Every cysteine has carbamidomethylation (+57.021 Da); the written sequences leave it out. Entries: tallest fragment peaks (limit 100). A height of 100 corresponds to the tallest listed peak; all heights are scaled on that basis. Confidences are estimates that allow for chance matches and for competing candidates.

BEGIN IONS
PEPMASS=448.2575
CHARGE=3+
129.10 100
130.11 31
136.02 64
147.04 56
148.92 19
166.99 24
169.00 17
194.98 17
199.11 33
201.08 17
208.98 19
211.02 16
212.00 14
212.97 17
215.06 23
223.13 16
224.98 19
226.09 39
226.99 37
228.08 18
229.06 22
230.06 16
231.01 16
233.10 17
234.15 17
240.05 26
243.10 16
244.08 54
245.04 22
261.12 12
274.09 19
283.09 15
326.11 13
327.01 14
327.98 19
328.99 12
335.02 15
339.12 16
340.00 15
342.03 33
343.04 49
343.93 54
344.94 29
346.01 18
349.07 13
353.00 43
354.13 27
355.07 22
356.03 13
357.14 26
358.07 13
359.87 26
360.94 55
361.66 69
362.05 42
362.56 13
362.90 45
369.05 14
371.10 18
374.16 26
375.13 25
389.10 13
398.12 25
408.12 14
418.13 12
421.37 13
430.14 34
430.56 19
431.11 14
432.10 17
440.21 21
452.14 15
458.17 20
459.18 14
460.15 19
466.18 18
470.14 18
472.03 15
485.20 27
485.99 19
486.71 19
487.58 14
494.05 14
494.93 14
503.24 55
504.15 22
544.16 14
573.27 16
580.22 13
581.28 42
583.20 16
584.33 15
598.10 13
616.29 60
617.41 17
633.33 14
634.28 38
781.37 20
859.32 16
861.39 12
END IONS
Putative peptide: QELLDKIENIK (near certain)
Molecular formula: C59H103N15O20
Share of listed intensity explained: 22%
Bonds covered: 6 of 10
Protein: Glutamate--tRNA ligase (gltX, Q119Z5)
Protein positions: 863-873
Taxon: Trichodesmium erythraeum
Assignments:
mz,ion
129.10,y1-H2O
616.29,y5
147.04,y1
503.24,y4
343.04,a3
430.14,y7²⁺
485.20,b8²⁺ or y4-H2O
374.16,y3
240.05,b2-H2O
504.15,y4 iso1
486.71,y8²⁺
371.10,b3
617.41,y5 iso1
859.32,y7

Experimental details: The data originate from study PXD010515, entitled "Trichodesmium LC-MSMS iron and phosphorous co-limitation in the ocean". The sample originates from Trichodesmium erythraeum IMS101. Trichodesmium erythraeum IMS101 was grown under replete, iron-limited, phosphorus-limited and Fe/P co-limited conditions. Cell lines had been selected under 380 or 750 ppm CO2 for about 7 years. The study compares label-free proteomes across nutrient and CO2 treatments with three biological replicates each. Proteins were digested with trypsin. Data were collected on Orbitrap Fusion. Fragment tolerance: 0.5 m/z.